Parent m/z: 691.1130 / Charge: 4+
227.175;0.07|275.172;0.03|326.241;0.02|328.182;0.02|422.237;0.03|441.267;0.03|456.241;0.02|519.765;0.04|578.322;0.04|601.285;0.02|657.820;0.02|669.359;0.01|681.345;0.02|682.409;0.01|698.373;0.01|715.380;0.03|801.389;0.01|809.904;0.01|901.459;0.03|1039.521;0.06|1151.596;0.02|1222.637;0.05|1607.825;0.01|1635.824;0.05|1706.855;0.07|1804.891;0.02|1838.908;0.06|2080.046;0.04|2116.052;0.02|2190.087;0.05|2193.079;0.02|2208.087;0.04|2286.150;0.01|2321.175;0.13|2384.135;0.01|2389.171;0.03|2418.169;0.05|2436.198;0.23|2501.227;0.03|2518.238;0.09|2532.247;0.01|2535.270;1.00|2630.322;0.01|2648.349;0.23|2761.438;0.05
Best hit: IIVDLQNKMAGNELAIHWHGVFQK
Chance of being right: 99%
Theoretical neutral mass: 2760.4534 Da; Mass error: -11.0 ppm; Explained intensity: 87%; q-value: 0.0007; Protein: Laccase BP76 (A0A0S3AND7); Protein positions: 122-145; Stretches of unproven order: N7-M9, G11-L14, G20-V21, Q23-K24
Fragment assignments: {"227.18": "b2", "275.17": "y2", "326.24": "b3", "328.18": "int(IVD)", "422.24": "y3", "441.27": "b4", "456.24": "int(VDLQ)", "519.77": "y8(2+)", "578.32": "y5", "682.41": "b6", "715.38": "y6", "809.90": "y14-17(2+)", "901.46": "y7", "1151.60": "y9", "1222.64": "y10", "1635.82": "y14", "1706.86": "y15", "2080.05": "y18", "2190.09": "y19-18", "2208.09": "y19", "2321.18": "y20", "2418.17": "y21-18", "2436.20": "y21", "2518.24": "y22-17", "2535.27": "y22", "2630.32": "y23-18", "2648.35": "y23", "2761.44": "prec"}

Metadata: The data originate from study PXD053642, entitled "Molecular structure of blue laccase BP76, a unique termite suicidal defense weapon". Sample organism: Neocapritermes taracua. The study determines the structure of the native blue laccase BP76 that termite workers store externally for suicidal colony defence. A single LC-MS/MS run of digested purified protein was used to characterise the modification product of a K189–C292 crosslink and to confirm suspected sequence mutations. Sample conditions: material: purified blue laccase BP76 protein; extract: LysC and trypsin digest. The peptides result from digestion with trypsin. The instrument in this experiment was timsTOF SCP.